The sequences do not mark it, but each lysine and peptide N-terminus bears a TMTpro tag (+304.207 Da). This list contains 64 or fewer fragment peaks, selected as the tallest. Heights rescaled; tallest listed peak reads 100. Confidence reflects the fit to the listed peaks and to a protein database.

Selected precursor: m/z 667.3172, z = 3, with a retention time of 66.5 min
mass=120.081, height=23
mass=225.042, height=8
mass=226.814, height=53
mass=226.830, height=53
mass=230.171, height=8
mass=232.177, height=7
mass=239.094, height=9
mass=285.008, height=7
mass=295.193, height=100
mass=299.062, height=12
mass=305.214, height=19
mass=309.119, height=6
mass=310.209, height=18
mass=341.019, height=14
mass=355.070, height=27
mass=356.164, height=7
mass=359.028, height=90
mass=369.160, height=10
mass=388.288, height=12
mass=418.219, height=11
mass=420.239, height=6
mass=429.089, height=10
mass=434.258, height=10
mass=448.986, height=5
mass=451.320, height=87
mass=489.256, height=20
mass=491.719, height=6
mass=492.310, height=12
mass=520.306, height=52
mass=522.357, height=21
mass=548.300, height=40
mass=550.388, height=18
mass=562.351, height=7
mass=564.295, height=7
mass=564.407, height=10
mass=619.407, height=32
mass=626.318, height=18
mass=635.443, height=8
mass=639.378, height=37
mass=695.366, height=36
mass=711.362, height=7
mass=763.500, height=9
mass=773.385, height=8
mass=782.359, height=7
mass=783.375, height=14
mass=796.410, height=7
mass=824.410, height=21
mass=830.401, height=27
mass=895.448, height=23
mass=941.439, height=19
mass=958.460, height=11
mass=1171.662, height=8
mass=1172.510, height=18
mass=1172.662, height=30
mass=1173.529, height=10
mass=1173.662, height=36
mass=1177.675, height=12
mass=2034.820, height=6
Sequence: ENFEAM[+15.9949]QGFHAGWR
Assignment confidence: near certain
Theoretical neutral mass: 1998.9331 Da
Mass error: -1.7 ppm
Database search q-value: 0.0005
Precursor neutral mass: 1998.930 Da
Residues the ladder does not order: G12-R14
Matched peaks:
mz,ion
120.081,F immonium
305.214,whole tag
418.219,y3
434.258,b1
489.256,y4
520.306,a2
548.300,b2
626.318,y5
695.366,b3
773.385,y6
796.410,a4
824.410,b4
830.401,y7
895.448,b5
941.439,y8-NH3
958.460,y8

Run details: Enzymatic digestion was performed using trypsin. Note that the instrument was Orbitrap Fusion Lumos.